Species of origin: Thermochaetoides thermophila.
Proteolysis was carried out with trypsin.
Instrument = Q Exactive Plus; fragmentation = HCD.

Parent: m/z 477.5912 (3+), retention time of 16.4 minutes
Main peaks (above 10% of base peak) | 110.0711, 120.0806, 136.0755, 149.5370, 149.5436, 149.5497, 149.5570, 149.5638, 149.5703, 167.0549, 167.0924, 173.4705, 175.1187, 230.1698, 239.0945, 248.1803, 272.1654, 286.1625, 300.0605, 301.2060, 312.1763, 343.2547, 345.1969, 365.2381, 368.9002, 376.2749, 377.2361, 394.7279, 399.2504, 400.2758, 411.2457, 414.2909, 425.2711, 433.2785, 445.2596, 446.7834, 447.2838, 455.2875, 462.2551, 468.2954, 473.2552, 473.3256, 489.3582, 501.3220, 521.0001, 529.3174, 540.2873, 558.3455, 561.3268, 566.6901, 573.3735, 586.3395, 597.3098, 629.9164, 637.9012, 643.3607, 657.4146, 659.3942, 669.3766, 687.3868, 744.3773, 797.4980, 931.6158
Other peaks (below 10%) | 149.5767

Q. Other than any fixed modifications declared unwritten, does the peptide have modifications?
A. Yes. To be listed: a TMT 6/10/11-plex tag on the N-terminus.

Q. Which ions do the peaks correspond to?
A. {"y1": 175.1187, "y2": 312.1763, "y3": 411.2457, "y4": 540.2873, "y5": 597.3098, "y6": 744.3773, "b1": 343.2547, "b2": 400.2758, "b3": 529.3174, "b4": 586.3395, "b5": 687.3868, "b5-H2O": 669.3766, "a3": 501.3220, "a4": 558.3455, "a5": 659.3942, "imm H": 110.0711, "imm F": 120.0806, "cleaved tag": 230.1698}

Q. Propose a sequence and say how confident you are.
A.
1. (tmt)-LGEGTFGEVHR (prob. 99%)

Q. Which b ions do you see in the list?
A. b1, b2, b3, b4 and b5.

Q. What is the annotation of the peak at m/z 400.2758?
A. The peak at m/z 400.2758 comes from b2, that is, the first 2 residues (LG), charge 1+.